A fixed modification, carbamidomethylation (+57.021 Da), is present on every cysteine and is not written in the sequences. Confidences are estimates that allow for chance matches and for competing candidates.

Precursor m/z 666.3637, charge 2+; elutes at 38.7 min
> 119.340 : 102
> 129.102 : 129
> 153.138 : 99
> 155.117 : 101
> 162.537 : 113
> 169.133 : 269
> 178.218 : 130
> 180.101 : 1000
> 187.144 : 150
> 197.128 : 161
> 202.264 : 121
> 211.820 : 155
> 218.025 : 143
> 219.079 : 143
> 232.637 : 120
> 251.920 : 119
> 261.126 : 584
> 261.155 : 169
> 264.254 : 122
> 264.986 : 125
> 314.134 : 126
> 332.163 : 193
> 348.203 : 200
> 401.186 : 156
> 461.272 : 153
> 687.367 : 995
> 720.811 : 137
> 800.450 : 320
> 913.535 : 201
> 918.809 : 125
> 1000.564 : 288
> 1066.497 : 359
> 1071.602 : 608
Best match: LM(ox)ASLLPESLNK - 99%
Share of listed intensity explained: 53%; Order not fixed by the main ion series: L1-M2, P7-E8, S9-L10, N11-K12
Peak assignments:
ion	m/z
y(1)-H2O	129.102
b(2)-CH4SO	197.128
M(ox)A internal	219.079
b(2)	261.126
y(2)	261.155
PES internal	314.134
b(3)	332.163
b(4)-H2O	401.186
y(4)	461.272
y(6)	687.367
y(7)	800.450
y(8)	913.535
y(9)	1000.564
y(10)	1071.602

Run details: The sample analysed here came from Flavobacterium johnsoniae UW101. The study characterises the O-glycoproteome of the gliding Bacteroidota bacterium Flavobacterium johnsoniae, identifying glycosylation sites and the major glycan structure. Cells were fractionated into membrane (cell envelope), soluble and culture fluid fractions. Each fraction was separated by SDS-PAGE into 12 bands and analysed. Sample conditions: strain: UW101; extract: SDS-PAGE gel bands, trypsin digest. The protease used was trypsin. The peptides were measured on Orbitrap Fusion Lumos.